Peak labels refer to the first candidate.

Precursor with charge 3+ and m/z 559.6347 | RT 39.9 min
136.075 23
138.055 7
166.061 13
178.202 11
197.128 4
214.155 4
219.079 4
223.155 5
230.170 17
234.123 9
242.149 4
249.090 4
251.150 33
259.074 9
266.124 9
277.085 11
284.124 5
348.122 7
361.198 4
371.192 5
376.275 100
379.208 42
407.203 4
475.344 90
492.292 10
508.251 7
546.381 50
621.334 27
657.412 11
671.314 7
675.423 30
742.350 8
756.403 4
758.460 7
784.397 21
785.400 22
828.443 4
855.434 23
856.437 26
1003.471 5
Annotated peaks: [(376.275, "y1 +K[TMT6plex]"), (475.344, "y2 +V"), (546.381, "y3 +A"), (675.423, "y4 +E"), (251.150, "b2 +IH"), (379.208, "b3 +Q"), (492.292, "b4 +I"), (621.334, "b5 +E"), (784.397, "b6 +Y"), (855.434, "b7 +A"), (657.412, "y4-18"), (758.460, "y5-64"), (361.198, "b3-18"), (223.155, "a2"), (756.403, "a6"), (214.155, "internal-QI-28"), (219.079, "internal-AM[Oxidation]"), (242.149, "internal-QI"), (249.090, "internal-M[Oxidation]E-28"), (259.074, "internal-M[Oxidation]E-18"), (266.124, "internal-HQ"), (277.085, "internal-M[Oxidation]E"), (348.122, "internal-AM[Oxidation]E"), (371.192, "internal-QIE"), (508.251, "internal-HQIE"), (136.075, "imm(Y)"), (230.170, "cleaved tag")]
Possible sequences:
  IHQIEYAM[Oxidation]EAVK[TMT6plex] | secure, 99%
Error: +1.0 ppm | Matched intensity: 82% | Backbone bonds with an ion: 10 of 11 | Protein's organism: Mus musculus | Neutral mass: 1675.882 Da

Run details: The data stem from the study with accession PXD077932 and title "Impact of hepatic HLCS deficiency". This sample is of Mus musculus origin. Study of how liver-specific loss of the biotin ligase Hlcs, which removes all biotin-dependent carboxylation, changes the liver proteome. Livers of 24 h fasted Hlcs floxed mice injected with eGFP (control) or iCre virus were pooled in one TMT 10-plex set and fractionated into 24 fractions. Recorded for this sample: run type: fraction series; material: liver; genotype: Hlcs floxed; time: 24 h fasted; tmt mix: eGFP-injected control and iCre-injected Hlcs liver knockout; fraction: 22. Cleaved with trypsin. Instrument: Orbitrap Fusion Lumos; fragmentation: HCD.